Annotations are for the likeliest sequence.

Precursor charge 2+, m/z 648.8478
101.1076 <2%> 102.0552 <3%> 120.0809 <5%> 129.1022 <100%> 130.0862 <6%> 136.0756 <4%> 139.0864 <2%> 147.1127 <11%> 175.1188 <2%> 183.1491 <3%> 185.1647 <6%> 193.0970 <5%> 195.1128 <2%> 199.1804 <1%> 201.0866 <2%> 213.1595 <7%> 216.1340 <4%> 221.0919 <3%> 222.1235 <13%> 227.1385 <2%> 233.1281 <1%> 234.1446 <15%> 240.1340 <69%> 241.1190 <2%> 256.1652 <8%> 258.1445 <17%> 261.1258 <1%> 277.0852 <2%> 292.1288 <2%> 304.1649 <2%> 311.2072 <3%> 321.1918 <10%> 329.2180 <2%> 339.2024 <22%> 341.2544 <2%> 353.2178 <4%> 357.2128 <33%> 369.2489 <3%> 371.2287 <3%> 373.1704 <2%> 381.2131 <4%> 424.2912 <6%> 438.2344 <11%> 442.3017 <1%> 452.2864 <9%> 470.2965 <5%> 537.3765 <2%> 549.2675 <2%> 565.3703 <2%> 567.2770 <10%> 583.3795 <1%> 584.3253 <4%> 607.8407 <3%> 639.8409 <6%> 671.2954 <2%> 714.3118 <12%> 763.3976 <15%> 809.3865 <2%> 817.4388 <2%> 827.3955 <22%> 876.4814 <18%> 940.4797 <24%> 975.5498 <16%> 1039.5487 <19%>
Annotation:
147.11	y1 +K
234.14	y2 +S
381.21	y3 +F
438.23	y4 +G
567.28	y5 +E
714.31	y6 +M(+15.99)
827.40	y7 +L
940.48	y8 +I
1039.55	y9 +V
584.33	y10^2 +K
258.14	b2 +EK
357.21	b3 +V
470.30	b4 +I
583.38	b5 +L
129.10	y1-H2O
130.09	y1-NH3
216.13	y2-H2O
549.27	y5-H2O
763.40	y7-CH4SO
809.39	y7-H2O
876.48	y8-CH4SO
975.55	y9-CH4SO
240.13	b2-H2O
241.12	b2-NH3
339.20	b3-H2O
452.29	b4-H2O
565.37	b5-H2O
102.06	a1
329.22	a3
442.30	a4
639.84	precursor-H2O^2
185.16	int. VI-CO
213.16	int. VI
261.13	int. LM(+15.99)
277.09	int. M(+15.99)E
292.13	int. GFS
341.25	int. KVI
101.11	imm. K
120.08	imm. F
Rank 1: EKVILM(+15.99)EGFSK
Match probability: 0.99
Mods: oxidation on M6 | Calculated monoisotopic mass: 1295.6795 Da | Precursor mass error: +1.2 ppm | Cleavages seen: 10 of 10 | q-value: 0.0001 | From protein: Aminotransferase (COPRO5265_1194, B5Y9Q5) | Protein positions: 227-237 | Protein's organism: Coprothermobacter proteolyticus | Observed mass: 1295.681 Da

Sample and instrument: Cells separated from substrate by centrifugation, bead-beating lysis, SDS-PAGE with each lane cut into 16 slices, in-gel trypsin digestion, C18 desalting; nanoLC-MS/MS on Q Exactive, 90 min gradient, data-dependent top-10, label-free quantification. Proteolysis: trypsin. How were the spectra acquired? On Q Exactive, using HCD.